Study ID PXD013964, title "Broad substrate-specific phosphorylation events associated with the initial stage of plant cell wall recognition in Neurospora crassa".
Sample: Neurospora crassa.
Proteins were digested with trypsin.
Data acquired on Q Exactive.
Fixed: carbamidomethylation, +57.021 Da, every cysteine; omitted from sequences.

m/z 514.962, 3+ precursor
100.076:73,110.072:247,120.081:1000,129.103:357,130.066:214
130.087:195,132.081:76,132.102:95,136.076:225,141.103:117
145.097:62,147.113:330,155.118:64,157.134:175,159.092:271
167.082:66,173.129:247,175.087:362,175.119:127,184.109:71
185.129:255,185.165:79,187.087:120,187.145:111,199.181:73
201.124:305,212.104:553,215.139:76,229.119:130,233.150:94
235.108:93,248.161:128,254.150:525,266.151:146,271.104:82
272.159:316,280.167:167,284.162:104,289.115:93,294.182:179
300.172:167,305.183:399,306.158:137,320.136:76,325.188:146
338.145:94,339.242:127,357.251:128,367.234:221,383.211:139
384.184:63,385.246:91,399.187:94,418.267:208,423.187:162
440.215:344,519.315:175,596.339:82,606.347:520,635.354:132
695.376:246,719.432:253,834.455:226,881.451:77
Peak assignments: 129.103 is y1-H2O | 130.087 is y1-NH3 | 147.113 is y1 | 157.134 is a2 | 185.129 is b2 | 201.124 is y4-NH3^2 | 248.161 is y2 | 254.150 is b3-H2O | 272.159 is b3 | 305.183 is y3 | 325.188 is int(IPN) | 357.251 is a4 | 367.234 is b4-H2O | 385.246 is b4 | 418.267 is y4 | 440.215 is int(PNID) | 519.315 is y5 | 596.339 is b6 | 606.347 is y6 | 719.432 is y7 | 834.455 is y8
Leading candidate: IASIPNIDISTIGTK - 99%
Mods: none | Chemical formula: C68H119N17O23 | Theoretical neutral mass: 1541.8665 Da | Intensity explained: 44% | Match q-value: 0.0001 | Protein match: Phosphoglucomutase (NCU10058, Q7SCJ9) | Protein positions: 156-170 | Taxon: Neurospora crassa | Neutral mass: 1541.864 Da | Order taken from the database: I1-A2, P5-N6